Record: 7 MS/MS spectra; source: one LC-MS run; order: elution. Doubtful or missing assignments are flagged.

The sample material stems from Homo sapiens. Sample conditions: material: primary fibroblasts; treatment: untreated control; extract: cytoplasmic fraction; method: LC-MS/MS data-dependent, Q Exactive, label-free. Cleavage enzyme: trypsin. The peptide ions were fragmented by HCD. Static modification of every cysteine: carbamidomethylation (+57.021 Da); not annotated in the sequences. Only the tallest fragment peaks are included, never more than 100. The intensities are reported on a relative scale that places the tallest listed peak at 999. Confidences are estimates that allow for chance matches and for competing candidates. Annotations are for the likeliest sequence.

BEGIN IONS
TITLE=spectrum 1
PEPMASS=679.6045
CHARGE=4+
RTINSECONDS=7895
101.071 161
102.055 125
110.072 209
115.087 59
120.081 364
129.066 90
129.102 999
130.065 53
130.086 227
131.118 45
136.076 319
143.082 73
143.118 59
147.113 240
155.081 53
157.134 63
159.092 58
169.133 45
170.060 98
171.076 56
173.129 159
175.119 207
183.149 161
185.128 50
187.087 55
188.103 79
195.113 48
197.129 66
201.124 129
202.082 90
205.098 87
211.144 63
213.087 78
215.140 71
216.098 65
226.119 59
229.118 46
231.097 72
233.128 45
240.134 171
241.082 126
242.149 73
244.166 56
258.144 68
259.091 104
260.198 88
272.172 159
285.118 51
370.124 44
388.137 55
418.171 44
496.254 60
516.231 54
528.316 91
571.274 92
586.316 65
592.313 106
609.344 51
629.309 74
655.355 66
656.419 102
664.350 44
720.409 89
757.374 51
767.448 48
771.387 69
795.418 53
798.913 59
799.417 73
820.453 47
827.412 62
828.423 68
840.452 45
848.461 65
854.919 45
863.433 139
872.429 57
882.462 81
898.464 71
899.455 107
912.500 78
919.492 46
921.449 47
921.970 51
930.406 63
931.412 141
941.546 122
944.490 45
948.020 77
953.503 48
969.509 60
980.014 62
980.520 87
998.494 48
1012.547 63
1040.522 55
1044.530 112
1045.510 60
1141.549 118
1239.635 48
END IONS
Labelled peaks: y1+ +K (147.113), y2+ +L (260.198), y5+ +NM(+15.99)A (592.313), y6+ +K (720.409), y7+ +Q (848.461), y8+ +A (919.492), y17++ (944.490), y18++ +A (980.014), b2+ +KE (258.144), b4+ +EE (516.231), b5+ +L (629.309), b6+ +Q (757.374), b7+ +A (828.423), b8+ +A (899.455), b9+ +L (1012.547), b14++ (798.913), b15++ +E (863.433), b18++ +AAQ (998.494), y1-H2O+ (129.102), y1-NH3+ (130.086), y5-CH4SO+ (528.316), y17-CH4SO++ (912.500), y18-CH4SO++ (948.020), b2-H2O+ (240.134), b15-NH3++ (854.919), int(EEE-H2O) (370.124), int(EEE) (388.137), Q immonium (101.071), E immonium (102.055), b14++ M+1 (799.417), y18++ M+1 (980.520)
Possible peptides:
1) KEEELQAALARVEEEAAQKNM(+15.99)ALK (confidence 0.99)
Species: Homo sapiens; Residues the ladder does not order: K1-E2, A10-E14, N20-A22

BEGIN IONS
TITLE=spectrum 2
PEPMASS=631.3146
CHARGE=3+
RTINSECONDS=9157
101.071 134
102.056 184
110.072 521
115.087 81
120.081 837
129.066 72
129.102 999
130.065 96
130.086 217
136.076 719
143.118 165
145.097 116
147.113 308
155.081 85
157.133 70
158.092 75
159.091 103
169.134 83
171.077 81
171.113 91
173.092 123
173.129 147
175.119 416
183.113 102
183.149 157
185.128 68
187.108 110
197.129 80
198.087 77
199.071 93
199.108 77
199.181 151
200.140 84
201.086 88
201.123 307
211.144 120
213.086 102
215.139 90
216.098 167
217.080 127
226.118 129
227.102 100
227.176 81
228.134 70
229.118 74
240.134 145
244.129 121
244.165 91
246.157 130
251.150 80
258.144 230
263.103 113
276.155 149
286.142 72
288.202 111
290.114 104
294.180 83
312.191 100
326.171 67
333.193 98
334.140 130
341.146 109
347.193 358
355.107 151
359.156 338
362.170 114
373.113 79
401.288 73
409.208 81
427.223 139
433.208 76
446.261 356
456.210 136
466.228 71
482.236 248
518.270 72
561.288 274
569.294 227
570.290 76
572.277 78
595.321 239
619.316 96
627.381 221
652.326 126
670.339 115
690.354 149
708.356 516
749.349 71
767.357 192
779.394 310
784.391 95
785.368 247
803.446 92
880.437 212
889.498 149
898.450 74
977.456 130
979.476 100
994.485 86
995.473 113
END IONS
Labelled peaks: y1+ +K (147.113), y2+ +E (276.155), y3+ +A (347.193), y4+ +V (446.261), y5+ +D (561.288), y6+ +F (708.356), y7+ +A (779.394), y8+ +T (880.437), y9+ +N (994.485), b2+ +KD (244.129), b3+ +D (359.156), b4+ +P (456.210), b5+ +L (569.294), b6+ +T (670.339), b7+ +N(+0.98) (785.368), b8+ +L (898.450), y1-H2O+ (129.102), y1-NH3+ (130.086), y2-H2O+ (258.144), y9-NH3+ (977.456), b2-H2O+ (226.118), b2-NH3+ (227.102), b3-H2O+ (341.146), b3-H2O++ (171.077), b6-H2O+ (652.326), b7-H2O+ (767.357), b9-NH3+ (995.473), int(DVA) (286.142), int(PLT-H2O) (294.180), int(PLT) (312.191), int(DPL) (326.171), int(AFD) (334.140), int(FDV) (362.170), int(AFDV) (433.208), E immonium (102.056), F immonium (120.081)
Possible peptides:
1) KDDPLTN(+0.98)LNTAFDVAEK (confidence 0.98)
Species: Homo sapiens; Residues the ladder does not order: K1-D2

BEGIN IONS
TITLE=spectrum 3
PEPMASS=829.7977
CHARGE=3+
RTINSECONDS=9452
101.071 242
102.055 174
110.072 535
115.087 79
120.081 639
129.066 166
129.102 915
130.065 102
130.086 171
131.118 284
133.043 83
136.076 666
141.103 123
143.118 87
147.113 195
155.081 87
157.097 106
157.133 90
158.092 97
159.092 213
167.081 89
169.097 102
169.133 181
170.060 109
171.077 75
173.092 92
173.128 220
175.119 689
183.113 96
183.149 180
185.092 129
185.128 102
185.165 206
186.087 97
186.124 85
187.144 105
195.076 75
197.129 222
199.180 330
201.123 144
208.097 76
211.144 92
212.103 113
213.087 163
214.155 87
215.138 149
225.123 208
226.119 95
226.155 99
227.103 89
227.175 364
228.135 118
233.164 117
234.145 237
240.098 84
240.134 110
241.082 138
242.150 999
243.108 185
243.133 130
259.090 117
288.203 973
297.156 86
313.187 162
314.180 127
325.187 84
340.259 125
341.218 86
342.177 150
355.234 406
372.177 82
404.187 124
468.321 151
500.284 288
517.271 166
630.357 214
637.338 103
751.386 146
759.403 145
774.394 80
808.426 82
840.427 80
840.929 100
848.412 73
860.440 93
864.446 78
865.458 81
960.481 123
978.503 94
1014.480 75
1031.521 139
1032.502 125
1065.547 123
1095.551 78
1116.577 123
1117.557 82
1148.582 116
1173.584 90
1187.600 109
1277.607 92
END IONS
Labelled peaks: y1+ +R (175.119), y2+ +I (288.203), y4+ +PD (500.284), y5+ +H (637.338), y6+ +N (751.386), y8+ +NI (978.503), y9+ +S (1065.547), y14++ (840.427), b2+ +LQ (242.150), b3+ +L (355.234), b4+ +L (468.321), y1-NH3+ (158.092), y10-CH4SO+ (1148.582), y14-CH4SO++ (808.426), b2-NH3+ (225.123), a2+ (214.155), int(LNP) (325.187), int(LLL) (340.259), int(LLN) (341.218), int(NIN) (342.177), Q immonium (101.071), E immonium (102.055), H immonium (110.072), y14++ M+1 (840.929)
Possible peptides:
1) LQLLLLNPLKEM(+15.99)SNINHPDIR (confidence 0.99)
Species: Homo sapiens; Residues the ladder does not order: L1-Q2, L5-N7, P8-M12, N14-I15, P18-D19

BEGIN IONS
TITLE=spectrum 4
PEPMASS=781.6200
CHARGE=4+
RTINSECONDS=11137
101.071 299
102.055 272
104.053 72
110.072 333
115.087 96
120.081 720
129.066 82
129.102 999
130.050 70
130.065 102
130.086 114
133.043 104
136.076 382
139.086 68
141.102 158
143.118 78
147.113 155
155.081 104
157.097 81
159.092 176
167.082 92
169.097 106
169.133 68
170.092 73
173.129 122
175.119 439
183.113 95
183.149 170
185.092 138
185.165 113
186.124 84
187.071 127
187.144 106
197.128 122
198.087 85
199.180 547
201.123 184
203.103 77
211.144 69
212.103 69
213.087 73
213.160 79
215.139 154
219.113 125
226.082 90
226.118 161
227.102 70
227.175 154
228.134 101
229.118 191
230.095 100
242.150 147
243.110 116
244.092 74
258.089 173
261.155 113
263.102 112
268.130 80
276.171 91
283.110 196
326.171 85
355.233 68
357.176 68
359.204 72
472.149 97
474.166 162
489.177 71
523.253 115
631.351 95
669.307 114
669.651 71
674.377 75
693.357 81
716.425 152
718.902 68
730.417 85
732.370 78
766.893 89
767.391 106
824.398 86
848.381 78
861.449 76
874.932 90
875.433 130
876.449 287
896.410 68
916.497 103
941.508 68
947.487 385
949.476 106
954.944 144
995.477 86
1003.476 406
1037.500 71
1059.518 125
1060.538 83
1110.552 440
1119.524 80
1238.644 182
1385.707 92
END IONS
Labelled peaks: y1+ +R (175.119), y6+ (716.425), y7+ +C (876.449), y8+ +A (947.487), y9+ +Y (1110.552), y10+ +K (1238.644), y11+ +F (1385.707), y11++ (693.357), y12++ +F (766.893), y13++ +D (824.398), y14++ +T (874.932), y15++ +C (954.944), y16++ +P (1003.476), b2+ +LI (227.175), b3+ +Q (355.233), a2+ (199.180), int(PCTD) (474.166), int(QNMD) (489.177), Q immonium (101.071), E immonium (102.055), M immonium (104.053), F immonium (120.081), C(cam) immonium (133.043), Y immonium (136.076), W immonium (159.092), y12++ M+1 (767.391), y14++ M+1 (875.433)
Possible peptides:
1) LIQNMDATTEPCTDFFKYACGGWLKR isolated at M+1 (confidence 0.90)
Species: Homo sapiens; Residues the ladder does not order: N4-E10, G21-K25

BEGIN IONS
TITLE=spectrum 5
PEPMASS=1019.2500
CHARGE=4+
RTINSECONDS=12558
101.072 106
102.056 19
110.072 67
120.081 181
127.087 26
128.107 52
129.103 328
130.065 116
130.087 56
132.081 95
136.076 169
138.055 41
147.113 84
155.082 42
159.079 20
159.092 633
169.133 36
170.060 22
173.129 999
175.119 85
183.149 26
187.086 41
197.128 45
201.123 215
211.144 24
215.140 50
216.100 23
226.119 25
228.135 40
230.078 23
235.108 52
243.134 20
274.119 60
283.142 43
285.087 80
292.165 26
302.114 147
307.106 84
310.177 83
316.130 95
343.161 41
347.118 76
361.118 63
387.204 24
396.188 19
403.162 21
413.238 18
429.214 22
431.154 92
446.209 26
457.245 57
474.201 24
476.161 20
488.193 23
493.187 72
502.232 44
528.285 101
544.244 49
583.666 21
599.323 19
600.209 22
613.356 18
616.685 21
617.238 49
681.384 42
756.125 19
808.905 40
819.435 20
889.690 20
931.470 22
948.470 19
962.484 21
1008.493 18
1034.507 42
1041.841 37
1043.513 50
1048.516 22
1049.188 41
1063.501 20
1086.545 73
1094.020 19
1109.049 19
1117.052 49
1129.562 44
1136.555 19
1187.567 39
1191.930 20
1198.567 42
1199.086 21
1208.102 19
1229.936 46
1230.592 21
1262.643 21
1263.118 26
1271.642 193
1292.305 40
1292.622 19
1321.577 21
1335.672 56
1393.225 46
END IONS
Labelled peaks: y1+ +K (147.113), y2+ +Y (310.177), y3+ +F (457.245), y4+ +A (528.285), y6+ +YK (819.435), y7+ +E (948.470), y8+ +D (1063.501), y10+ +EE (1321.577), y20++ (1271.642), y21++ +K (1335.672), y25+++ (1048.516), b2+ +TV (201.123), b3+ +W (387.204), b4+ +D (502.232), b20++ (1262.643), y1-H2O+ (129.103), y1-NH3+ (130.087), y2-H2O+ (292.165), y7-NH3+ (931.470), y20-NH3++ (1263.118), a2+ (173.129), int(PI-CO) (183.149), int(PI) (211.144), int(EL-CO) (215.140), int(ND) (230.078), int(EL) (243.134), int(WD-CO) (274.119), int(WD) (302.114), int(WE) (316.130), int(NDI) (343.161), int(MND) (361.118), int(WEL) (429.214), int(DWE) (431.154), int(LMND) (474.201), int(WDW) (488.193), int(DWEL) (544.244), int(WDWE) (617.238), int(PIWQR) (681.384), Q immonium (101.072), E immonium (102.056), F immonium (120.081), Y immonium (136.076), W immonium (159.092)
Possible peptides:
1) TVWDWELMNDIKPIWQRPSKEVEEDEYKAFYK isolated at M+1 (confidence 0.80)
2) TVWDWELMN(+0.98)DIKPIWQRPSKEVEEDEYKAFYK (confidence 0.10)
The 1 Da shift has two readings: isotope or deamidation.
Species: Homo sapiens

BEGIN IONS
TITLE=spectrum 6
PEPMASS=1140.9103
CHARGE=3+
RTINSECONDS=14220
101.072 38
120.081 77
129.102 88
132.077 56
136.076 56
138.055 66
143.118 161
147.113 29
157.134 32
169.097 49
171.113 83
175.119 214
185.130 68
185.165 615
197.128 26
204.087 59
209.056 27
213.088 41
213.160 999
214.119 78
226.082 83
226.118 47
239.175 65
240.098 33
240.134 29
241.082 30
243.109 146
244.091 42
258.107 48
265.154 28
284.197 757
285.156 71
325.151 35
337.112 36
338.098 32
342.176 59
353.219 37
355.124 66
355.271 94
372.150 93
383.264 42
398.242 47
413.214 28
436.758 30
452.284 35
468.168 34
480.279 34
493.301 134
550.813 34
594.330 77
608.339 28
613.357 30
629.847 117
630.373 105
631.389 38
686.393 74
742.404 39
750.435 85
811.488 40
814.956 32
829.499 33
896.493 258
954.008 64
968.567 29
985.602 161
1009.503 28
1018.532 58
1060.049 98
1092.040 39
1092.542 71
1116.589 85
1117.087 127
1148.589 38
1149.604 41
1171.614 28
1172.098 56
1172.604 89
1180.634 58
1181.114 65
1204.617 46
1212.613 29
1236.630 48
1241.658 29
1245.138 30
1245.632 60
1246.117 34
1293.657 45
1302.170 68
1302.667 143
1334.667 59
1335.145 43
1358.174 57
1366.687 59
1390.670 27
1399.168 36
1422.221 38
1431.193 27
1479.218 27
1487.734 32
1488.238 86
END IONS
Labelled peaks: y1+ +R (175.119), y6++ (436.758), y7+ +L (985.602), y7++ (493.301), y8++ +D (550.813), y9++ +S (594.330), y10++ +A (629.847), y11++ +L (686.393), y12++ +K (750.435), y13++ +E (814.956), y14++ +Y (896.493), y15++ +D (954.008), y16++ +E (1018.532), y17++ +M(+15.99) (1092.040), y18++ +L (1148.589), y19++ +Q (1212.613), b2+ +VL (213.160), b3+ +A (284.197), b4+ +V (383.264), y4-NH3+ (613.357), y5-NH3+ (742.404), y7-NH3+ (968.567), y10-NH3+ (1241.658), y17-CH4SO++ (1060.049), y18-CH4SO++ (1116.589), b5-NH3+ (480.279), b6-NH3+ (608.339), a2+ (185.165), a4+ (355.271), int(AV-CO) (143.118), int(LA-CO) (157.134), int(AV) (171.113), int(LA) (185.130), int(VN) (214.119), int(EN-H2O) (226.082), int(QE-H2O) (240.098), int(NQ) (243.109), int(EN) (244.091), int(QE) (258.107), int(AVN) (285.156), int(VNQ) (342.176), int(NQE) (372.150), int(LAVN) (398.242), int(AVNQ) (413.214), Q immonium (101.072), Y immonium (136.076), y17++ M+1 (1092.542), y18-CH4SO++ M+1 (1117.087)
Possible peptides:
1) VLAVNQENEQLM(+15.99)EDYEKLASDLLEWIRR (confidence 0.99)
Species: Homo sapiens; Residues the ladder does not order: V1-L2, N5-E9, L23-R27

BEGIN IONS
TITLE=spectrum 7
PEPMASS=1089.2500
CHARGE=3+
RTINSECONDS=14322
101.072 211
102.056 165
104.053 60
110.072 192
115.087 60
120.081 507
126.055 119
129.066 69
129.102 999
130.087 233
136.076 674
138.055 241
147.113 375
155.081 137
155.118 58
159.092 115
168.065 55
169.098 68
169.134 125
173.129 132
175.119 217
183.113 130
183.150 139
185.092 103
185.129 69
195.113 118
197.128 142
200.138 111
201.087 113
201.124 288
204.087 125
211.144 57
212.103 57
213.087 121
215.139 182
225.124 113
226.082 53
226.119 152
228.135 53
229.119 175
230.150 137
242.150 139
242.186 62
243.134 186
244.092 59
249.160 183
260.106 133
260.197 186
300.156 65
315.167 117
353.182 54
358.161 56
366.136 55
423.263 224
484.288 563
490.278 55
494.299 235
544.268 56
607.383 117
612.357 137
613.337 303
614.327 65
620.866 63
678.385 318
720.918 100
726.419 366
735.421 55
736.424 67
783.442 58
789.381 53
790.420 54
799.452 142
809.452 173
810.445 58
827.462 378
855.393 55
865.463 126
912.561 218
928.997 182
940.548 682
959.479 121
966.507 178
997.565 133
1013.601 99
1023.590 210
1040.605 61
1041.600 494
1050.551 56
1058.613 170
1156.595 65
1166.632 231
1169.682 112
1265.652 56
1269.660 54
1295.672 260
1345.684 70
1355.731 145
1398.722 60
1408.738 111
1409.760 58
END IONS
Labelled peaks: y1+ +K (147.113), y2+ +L (260.197), y3+ +Y (423.263), y4+ +A (494.299), y5+ +L (607.383), y6+ +E (736.424), y7+ +E (865.463), y8+ +T (966.507), y10+ +SL (1166.632), y11+ +E (1295.672), y12+ +I (1408.738), b4+ (484.288), b5+ +E (613.337), b6+ +L (726.419), b7+ +T (827.462), b8+ +L (940.548), b9+ +T (1041.600), b10+ +K (1169.682), b11++ +A (620.866), b12+ +D (1355.731), b12++ (678.385), b14++ +LE (799.452), b16++ +MQ (928.997), y1-H2O+ (129.102), y1-NH3+ (130.087), y2-H2O+ (242.186), b2-NH3++ (120.081), b7-H2O+ (809.452), b7-NH3+ (810.445), b9-H2O+ (1023.590), b11-NH3++ (612.357), a9+ (1013.601), int(SL-CO) (173.129), int(SL-H2O) (183.113), int(LA) (185.129), int(LT-H2O) (197.128), int(KA) (200.138), int(SL) (201.124), int(LT) (215.139), int(EL-H2O) (225.124), int(LD) (229.119), int(TK) (230.150), int(QI) (242.150), int(EL) (243.134), int(MQ) (260.106), int(ADL) (300.156), int(KAD) (315.167), int(LDE) (358.161), Q immonium (101.072), E immonium (102.056), M immonium (104.053), Y immonium (136.076)
Possible peptides:
1) RVLDELTLTKADLEMQIESLTEELAYLK isolated at M+1 (confidence 0.90)
Species: Homo sapiens; Residues the ladder does not order: R1-D4, L13-E14, M15-Q16, S19-L20